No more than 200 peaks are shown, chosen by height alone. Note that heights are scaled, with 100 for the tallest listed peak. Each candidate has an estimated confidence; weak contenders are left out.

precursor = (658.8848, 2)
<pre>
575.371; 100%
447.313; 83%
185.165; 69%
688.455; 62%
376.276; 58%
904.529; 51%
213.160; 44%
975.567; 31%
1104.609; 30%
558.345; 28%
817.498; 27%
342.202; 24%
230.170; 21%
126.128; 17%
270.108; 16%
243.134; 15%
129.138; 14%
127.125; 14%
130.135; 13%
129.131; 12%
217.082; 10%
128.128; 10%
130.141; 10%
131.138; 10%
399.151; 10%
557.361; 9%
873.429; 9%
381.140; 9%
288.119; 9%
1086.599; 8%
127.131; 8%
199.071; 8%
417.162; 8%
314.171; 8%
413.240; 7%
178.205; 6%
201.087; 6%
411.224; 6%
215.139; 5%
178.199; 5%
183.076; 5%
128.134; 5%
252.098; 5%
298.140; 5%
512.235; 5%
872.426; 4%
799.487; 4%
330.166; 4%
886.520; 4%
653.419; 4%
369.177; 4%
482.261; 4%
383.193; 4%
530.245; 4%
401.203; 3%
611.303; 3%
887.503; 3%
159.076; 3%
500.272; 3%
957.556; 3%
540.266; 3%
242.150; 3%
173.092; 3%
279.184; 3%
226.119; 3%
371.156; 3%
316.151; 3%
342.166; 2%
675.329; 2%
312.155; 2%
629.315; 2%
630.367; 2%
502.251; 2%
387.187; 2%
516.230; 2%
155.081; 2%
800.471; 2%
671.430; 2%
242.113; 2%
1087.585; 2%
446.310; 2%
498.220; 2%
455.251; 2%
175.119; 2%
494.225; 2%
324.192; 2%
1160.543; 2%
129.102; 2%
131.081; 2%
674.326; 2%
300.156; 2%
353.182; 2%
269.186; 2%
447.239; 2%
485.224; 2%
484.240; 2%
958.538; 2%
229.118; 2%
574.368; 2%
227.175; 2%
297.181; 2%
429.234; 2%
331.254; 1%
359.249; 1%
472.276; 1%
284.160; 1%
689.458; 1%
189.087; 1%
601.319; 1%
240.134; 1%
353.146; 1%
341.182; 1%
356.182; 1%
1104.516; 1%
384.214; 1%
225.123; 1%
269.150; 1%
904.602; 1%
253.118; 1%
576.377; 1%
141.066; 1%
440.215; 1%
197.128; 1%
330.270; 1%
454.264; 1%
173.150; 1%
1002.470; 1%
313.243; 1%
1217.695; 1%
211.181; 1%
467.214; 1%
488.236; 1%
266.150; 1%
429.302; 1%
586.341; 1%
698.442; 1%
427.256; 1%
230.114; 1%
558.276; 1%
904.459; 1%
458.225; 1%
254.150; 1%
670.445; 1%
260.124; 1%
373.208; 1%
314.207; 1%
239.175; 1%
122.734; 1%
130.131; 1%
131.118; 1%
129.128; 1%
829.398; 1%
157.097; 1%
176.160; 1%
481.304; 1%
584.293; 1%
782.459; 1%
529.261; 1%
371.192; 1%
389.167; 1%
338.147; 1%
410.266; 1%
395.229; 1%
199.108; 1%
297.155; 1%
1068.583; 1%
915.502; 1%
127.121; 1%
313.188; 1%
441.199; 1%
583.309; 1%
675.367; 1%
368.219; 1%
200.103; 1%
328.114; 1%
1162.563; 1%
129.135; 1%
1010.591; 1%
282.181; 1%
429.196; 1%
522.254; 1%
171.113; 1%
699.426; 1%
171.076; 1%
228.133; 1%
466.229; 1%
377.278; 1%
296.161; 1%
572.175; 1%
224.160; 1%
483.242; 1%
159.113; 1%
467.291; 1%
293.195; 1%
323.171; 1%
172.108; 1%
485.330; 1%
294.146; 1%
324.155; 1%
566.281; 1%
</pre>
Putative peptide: VIEASEIQAK[+229.1629]
P(correct): 0.99
Modifications: a TMT 6/10/11-plex tag on K10; Elemental formula: C55[13C]4H102N13[15N]O19; Intensity explained: 82%; Observed mass: 1315.755 Da; Residues the ladder does not order: none
Peak labels: 126.128 -> tag reporter; 127.121 -> tag reporter; 127.125 -> tag reporter; 127.131 -> tag reporter; 128.128 -> tag reporter; 128.134 -> tag reporter; 129.128 -> tag reporter; 129.131 -> tag reporter; 129.135 -> tag reporter; 129.138 -> tag reporter; 130.131 -> tag reporter; 130.135 -> tag reporter; 130.141 -> tag reporter; 131.081 -> int(AS-28); 131.138 -> tag reporter; 141.066 -> int(AS-18); 159.076 -> int(AS); 172.108 -> int(QA-28); 173.092 -> int(EA-28); 183.076 -> int(EA-18); 185.165 -> a(2); 189.087 -> int(SE-28); 199.071 -> int(SE-18); 200.103 -> int(QA); 201.087 -> int(EA); 213.160 -> b(2); 215.139 -> int(IE-28); 217.082 -> int(SE); 225.123 -> int(IE-18); 230.170 -> cleaved tag; 242.150 -> int(IQ); 243.134 -> int(IE); 270.108 -> int(EAS-18); 288.119 -> int(EAS); 296.161 -> int(IEA-18); 312.155 -> int(SEI-18); 313.188 -> int(IQA); 314.171 -> int(IEA); 314.207 -> a(3); 324.192 -> b(3)-18; 330.166 -> int(SEI); 342.202 -> b(3); 353.182 -> int(EIQ-18); 359.249 -> y(1)-17; 371.192 -> int(EIQ); 376.276 -> y(1); 377.278 -> y(1) isotope; 395.229 -> b(4)-18; 401.203 -> int(IEAS); 413.240 -> b(4); 417.162 -> int(EASE); 429.302 -> y(2)-18; 447.313 -> y(2); 458.225 -> int(SEIQ); 472.276 -> a(5); 482.261 -> b(5)-18; 500.272 -> b(5); 557.361 -> y(3)-18; 558.345 -> y(3)-17; 575.371 -> y(3); 576.377 -> y(3) isotope; 601.319 -> a(6); 611.303 -> b(6)-18; 629.315 -> b(6); 670.445 -> y(4)-18; 671.430 -> y(4)-17; 688.455 -> y(4); 689.458 -> y(4) isotope; 799.487 -> y(5)-18; 800.471 -> y(5)-17; 817.498 -> y(5); 886.520 -> y(6)-18; 887.503 -> y(6)-17; 904.529 -> y(6); 957.556 -> y(7)-18; 958.538 -> y(7)-17; 975.567 -> y(7); 1086.599 -> y(8)-18; 1087.585 -> y(8)-17; 1104.609 -> y(8); 1217.695 -> y(9)

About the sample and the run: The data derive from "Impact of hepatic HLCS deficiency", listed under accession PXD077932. The analysed material came from Mus musculus. Sample conditions: run type: fraction series; material: liver; genotype: Hlcs floxed; time: 24 h fasted; tmt mix: eGFP-injected control and iCre-injected Hlcs liver knockout; fraction: 22. Proteins were proteolysed with trypsin. The fragmentation method was HCD, and the measurements were made on Orbitrap Fusion Lumos.